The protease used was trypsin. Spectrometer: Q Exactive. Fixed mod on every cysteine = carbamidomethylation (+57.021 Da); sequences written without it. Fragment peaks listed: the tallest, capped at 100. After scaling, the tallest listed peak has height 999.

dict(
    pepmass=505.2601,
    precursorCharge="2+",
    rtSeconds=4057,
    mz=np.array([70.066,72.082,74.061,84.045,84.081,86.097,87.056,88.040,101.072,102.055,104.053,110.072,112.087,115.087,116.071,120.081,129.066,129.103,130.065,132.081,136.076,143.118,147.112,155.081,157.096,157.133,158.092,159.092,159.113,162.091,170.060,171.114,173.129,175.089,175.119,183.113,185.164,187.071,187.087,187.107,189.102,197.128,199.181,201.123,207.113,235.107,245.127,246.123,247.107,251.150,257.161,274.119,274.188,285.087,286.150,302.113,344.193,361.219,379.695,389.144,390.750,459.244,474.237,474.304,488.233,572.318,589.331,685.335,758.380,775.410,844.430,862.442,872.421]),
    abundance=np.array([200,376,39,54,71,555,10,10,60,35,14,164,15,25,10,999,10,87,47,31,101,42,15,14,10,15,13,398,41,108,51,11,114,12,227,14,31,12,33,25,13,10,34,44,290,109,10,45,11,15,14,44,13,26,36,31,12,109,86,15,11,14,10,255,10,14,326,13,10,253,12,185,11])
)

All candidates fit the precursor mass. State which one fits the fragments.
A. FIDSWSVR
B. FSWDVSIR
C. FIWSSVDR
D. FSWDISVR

FSWDISVR, option D. Matched b and y ion counts: 4 for A, 6 for B, 2 for C and 8 for D.

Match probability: 0.99
Assignments:
- y1, 175.119
- y2, 274.188
- y3, 361.219
- y4, 474.304
- y5, 589.331
- y6, 775.410
- y7, 862.442
- b2, 235.107
- y1-NH3, 158.092
- y2-NH3, 257.161
- y3-NH3, 344.193
- y6-NH3, 758.380
- y6-NH3++, 379.695
- y7-H2O, 844.430
- a2, 207.113
- int(SV-CO), 159.113
- int(IS-CO), 173.129
- int(IS-H2O), 183.113
- int(SV), 187.107
- int(IS), 201.123
- int(SW-CO), 246.123
- int(SW), 274.119
- int(WD), 302.113
- int(SWD), 389.144
- immonium V, 72.082
- immonium L/I, 86.097
- immonium D, 88.040
- immonium R-NH3, 112.087
- immonium F, 120.081
- immonium W, 159.092